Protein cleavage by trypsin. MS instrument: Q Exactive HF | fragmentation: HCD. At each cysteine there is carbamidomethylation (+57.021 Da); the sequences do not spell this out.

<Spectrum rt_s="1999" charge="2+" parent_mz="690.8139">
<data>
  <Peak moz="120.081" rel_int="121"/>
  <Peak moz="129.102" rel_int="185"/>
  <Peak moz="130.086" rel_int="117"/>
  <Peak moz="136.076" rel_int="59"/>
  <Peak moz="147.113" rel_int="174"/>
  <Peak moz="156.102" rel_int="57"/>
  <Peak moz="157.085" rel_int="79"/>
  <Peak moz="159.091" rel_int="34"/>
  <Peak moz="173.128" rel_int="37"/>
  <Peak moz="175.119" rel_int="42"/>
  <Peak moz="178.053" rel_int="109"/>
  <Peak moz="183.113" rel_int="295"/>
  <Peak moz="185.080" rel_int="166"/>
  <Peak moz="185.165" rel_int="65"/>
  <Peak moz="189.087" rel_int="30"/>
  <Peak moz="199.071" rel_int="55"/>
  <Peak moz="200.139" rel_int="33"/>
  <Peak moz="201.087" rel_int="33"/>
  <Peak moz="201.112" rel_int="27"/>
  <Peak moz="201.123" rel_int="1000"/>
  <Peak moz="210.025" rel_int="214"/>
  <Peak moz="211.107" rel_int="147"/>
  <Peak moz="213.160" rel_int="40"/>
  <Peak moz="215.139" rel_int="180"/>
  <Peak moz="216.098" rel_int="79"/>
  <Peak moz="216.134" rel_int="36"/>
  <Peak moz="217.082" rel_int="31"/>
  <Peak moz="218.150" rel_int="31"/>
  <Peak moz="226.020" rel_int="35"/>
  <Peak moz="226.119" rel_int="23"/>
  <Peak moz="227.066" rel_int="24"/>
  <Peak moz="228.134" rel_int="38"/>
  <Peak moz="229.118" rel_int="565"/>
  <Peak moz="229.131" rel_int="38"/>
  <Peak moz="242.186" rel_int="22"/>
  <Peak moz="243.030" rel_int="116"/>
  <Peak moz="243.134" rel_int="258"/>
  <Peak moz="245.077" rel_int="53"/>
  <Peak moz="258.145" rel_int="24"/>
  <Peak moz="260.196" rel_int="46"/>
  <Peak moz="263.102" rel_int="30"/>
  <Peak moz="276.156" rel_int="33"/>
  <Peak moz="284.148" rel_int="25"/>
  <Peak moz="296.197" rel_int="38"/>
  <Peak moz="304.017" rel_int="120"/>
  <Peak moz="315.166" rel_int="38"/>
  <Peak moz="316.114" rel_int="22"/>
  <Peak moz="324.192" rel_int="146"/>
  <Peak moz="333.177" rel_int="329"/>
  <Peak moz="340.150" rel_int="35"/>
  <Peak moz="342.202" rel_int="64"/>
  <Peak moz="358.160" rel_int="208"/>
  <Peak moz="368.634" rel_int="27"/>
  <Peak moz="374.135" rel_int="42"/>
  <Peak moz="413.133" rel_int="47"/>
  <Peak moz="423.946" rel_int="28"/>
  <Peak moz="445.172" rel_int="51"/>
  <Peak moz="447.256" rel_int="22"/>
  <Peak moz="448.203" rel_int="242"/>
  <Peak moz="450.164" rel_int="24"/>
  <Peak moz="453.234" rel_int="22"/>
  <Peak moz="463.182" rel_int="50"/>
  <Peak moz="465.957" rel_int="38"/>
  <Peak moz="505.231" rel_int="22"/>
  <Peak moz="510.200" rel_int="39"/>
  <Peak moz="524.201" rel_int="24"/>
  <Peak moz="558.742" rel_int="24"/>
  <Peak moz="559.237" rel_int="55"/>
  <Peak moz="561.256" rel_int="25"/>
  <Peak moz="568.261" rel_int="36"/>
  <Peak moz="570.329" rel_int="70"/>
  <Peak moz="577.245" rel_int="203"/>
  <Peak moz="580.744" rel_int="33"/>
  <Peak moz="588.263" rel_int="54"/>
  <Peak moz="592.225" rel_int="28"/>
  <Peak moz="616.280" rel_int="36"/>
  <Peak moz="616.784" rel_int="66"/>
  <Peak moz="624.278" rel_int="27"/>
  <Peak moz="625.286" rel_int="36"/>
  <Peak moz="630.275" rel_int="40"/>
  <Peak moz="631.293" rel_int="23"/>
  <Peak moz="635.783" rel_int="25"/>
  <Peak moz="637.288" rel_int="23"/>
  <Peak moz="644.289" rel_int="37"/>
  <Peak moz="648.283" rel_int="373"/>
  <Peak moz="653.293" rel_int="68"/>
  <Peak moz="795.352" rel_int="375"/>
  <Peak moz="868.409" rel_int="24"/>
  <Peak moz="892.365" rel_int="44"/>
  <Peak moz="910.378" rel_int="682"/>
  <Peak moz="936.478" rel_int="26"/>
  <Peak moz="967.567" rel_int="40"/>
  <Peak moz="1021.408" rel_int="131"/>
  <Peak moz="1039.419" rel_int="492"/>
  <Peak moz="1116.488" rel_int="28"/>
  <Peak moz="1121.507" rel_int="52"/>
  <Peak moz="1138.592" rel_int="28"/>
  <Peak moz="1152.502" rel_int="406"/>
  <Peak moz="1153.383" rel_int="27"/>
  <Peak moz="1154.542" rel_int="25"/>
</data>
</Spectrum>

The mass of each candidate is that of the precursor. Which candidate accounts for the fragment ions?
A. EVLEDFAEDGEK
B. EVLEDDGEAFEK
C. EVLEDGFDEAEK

A - EVLEDFAEDGEK.

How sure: 99%
Peaks accounted for:
201.123 a2
910.378 y8
229.118 b2
1039.419 y9
1152.502 y10
795.352 y7
648.283 y6
333.177 y3
243.134 int(LE)
448.203 y4
358.160 int(LED)
577.245 y5
129.102 y1-H2O
215.139 int(LE-CO)
147.113 y1
211.107 b2-H2O
324.192 b3-H2O
1021.408 y9-H2O
120.081 immonium F
130.086 y1-NH3
185.165 int(VL-CO)
342.202 b3
559.237 y5-H2O
245.077 int(ED)
463.182 int(EDFA)
892.365 y8-H2O
213.160 int(VL)
630.275 y6-H2O
315.166 y3-H2O
568.261 b5-H2O
340.150 int(LED-H2O)
201.087 int(AE)
276.156 y2
217.082 int(ED-CO)
263.102 int(DF)
258.145 y2-H2O
227.066 int(ED-H2O)
505.231 int(LEDF)
316.114 int(AED)
453.234 b4-H2O